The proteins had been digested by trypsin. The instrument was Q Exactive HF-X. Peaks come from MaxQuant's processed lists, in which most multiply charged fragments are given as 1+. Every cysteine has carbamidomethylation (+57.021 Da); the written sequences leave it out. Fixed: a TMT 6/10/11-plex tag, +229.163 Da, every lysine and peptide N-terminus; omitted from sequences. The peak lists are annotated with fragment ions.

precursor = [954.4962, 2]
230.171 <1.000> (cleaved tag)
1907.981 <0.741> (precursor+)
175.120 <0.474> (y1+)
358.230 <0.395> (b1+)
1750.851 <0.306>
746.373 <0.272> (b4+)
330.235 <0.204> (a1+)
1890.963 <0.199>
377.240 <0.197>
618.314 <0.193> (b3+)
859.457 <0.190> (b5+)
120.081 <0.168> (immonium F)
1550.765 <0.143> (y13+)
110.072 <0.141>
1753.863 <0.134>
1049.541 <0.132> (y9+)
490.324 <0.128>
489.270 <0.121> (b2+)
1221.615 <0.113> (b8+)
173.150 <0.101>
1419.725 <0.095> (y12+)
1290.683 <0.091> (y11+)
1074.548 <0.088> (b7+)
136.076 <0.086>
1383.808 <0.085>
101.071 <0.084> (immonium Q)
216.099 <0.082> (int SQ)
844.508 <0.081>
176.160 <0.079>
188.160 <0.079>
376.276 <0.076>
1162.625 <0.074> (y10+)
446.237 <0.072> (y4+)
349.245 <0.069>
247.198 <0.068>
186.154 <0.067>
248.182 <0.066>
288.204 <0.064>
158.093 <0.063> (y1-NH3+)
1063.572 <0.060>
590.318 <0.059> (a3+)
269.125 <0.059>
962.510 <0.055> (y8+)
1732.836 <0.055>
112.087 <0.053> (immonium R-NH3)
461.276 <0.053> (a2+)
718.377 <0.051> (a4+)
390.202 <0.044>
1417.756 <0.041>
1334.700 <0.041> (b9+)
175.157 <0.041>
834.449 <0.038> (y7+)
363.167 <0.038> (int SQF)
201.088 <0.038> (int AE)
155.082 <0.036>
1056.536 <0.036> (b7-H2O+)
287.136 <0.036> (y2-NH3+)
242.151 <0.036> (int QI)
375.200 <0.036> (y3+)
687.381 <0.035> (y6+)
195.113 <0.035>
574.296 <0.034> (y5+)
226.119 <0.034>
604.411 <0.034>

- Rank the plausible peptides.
  - QMEQISQFLQAAER [99%]

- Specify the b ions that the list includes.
  b1, b2, b3, b4, b5, b7, b8 and b9.

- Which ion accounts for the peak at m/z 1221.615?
  m/z: 1221.615 | Ion: b8+ | Description: the first 8 residues (QMEQISQF), charge 1+

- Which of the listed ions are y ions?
  y1, y3, y4, y5, y6, y7, y8, y9, y10, y11, y12 and y13.

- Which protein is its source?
  Transgelin-2 (TAGLN2, P37802), residues 89 to 102.